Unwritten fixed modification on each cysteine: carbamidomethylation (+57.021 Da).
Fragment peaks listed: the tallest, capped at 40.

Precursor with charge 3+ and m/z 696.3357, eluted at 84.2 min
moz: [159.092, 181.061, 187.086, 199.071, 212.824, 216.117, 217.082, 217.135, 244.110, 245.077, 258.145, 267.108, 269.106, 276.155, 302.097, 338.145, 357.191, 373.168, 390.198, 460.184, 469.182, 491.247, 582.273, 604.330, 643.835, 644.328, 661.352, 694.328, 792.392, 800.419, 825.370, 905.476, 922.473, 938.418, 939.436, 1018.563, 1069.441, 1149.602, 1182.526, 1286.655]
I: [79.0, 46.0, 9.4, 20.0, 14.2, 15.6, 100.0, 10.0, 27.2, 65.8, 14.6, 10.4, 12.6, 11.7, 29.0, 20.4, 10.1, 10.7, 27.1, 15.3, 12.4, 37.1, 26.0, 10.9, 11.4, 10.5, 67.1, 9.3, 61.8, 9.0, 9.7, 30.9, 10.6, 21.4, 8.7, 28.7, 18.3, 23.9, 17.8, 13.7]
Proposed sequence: DEGWLAEHMLIMGLTNEK
Estimated confidence: high, 99%
Formula: C91H143N23O29S2
Monoisotopic mass: 2085.9863 Da
Error: -0.5 ppm
Share of listed intensity explained: 77%
Cleavages seen: 13 of 17
Species: Dreissena polymorpha
Assignments: 159.092 (immonium W), 217.082 (a2), 244.110 (internal-GW), 245.077 (b2), 258.145 (y2-H2O), 267.108 (internal-EH), 269.106 (internal-HM), 276.155 (y2), 302.097 (b3), 338.145 (internal-AEH), 357.191 (internal-GWL), 373.168 (y3-NH3), 390.198 (y3), 491.247 (y4), 604.330 (y5), 643.835 (y11²⁺), 644.328 (y6-NH3), 661.352 (y6), 792.392 (y7), 800.419 (y14²⁺), 905.476 (y8), 1018.563 (y9), 1069.441 (b9), 1149.602 (y10), 1182.526 (b10), 1286.655 (y11)

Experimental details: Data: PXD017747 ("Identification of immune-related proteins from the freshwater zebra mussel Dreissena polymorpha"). Species sampled: Dreissena polymorpha. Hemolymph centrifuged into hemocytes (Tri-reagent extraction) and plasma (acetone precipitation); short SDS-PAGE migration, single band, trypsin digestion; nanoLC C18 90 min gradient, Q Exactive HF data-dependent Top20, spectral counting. Protein digestion was performed with trypsin. Instrument used: Q Exactive HF.